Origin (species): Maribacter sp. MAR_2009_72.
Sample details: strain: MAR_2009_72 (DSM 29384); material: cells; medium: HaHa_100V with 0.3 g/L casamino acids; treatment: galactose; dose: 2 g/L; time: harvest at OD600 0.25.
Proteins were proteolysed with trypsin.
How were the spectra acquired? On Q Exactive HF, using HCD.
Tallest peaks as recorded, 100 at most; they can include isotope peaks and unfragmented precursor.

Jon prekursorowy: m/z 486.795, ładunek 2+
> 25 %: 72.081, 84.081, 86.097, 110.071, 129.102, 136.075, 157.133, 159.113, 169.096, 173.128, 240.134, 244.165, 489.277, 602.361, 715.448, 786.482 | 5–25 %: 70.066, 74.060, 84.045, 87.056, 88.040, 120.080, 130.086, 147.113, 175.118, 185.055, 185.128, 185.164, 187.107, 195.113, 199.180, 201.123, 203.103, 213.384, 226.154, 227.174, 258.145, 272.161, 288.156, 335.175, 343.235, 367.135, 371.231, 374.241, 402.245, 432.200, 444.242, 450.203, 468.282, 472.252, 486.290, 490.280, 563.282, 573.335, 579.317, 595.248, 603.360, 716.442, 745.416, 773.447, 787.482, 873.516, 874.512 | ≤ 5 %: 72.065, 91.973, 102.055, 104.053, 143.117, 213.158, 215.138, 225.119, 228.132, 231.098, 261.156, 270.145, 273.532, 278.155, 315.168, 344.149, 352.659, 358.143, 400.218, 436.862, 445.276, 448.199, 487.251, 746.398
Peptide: VSAIISNLR [99%]
Formula: C42H77N13O13
Share of listed intensity explained: 60%
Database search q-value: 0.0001
Explained peaks:
* 72.081 = imm(V)
* 86.097 = imm(L/I)
* 87.056 = imm(N)
* 157.133 = internal AI-CO
* 159.113 = a2
* 169.096 = b2-H2O
* 173.128 = internal IS-CO
* 175.118 = y1
* 185.128 = internal AI
* 187.107 = b2
* 199.180 = internal II-CO
* 201.123 = internal IS
* 227.174 = internal II
* 228.132 = internal NL
* 240.134 = b3-H2O
* 258.145 = b3
* 272.161 = internal SAI
* 315.168 = internal ISN
* 343.235 = a4
* 371.231 = b4
* 402.245 = y3
* 472.252 = y4-NH3
* 489.277 = y4
* 490.280 = y4 13C
* 602.361 = y5
* 603.360 = y5 13C
* 715.448 = y6
* 786.482 = y7
* 787.482 = y7 13C
* 873.516 = y8
* 874.512 = y8 13C